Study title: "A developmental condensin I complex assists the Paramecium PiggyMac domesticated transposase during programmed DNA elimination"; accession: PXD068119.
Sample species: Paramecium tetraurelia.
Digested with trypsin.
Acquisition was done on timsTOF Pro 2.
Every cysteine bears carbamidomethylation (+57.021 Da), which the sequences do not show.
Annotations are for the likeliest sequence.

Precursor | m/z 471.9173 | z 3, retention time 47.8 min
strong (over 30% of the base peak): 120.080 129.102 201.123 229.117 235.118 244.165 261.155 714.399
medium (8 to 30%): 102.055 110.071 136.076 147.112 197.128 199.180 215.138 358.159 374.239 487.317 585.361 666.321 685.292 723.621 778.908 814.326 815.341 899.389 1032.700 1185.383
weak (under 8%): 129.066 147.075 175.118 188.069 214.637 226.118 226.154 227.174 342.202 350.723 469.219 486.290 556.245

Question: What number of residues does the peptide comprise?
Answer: Number of residues: 12.

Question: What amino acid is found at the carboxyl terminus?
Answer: Lysine, K.

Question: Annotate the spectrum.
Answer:
102.055,imm. E
110.071,imm. H
120.080,imm. F
129.102,y1-H2O
147.112,y1
235.118,b2
244.165,y4 2+
261.155,y2
374.239,y3
469.219,b4
487.317,y4
556.245,b5
685.292,b6
814.326,b7

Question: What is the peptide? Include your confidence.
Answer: {"HPSFSEELLLNK": 0.99}

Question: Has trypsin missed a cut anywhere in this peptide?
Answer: No site was missed.

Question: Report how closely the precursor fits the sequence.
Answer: Taking 471.9173 as the calculated m/z, the error equals +0.1 ppm.

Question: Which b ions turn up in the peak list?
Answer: b2, b4, b5, b6 and b7.

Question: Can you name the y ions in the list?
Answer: y1, y2, y3 and y4.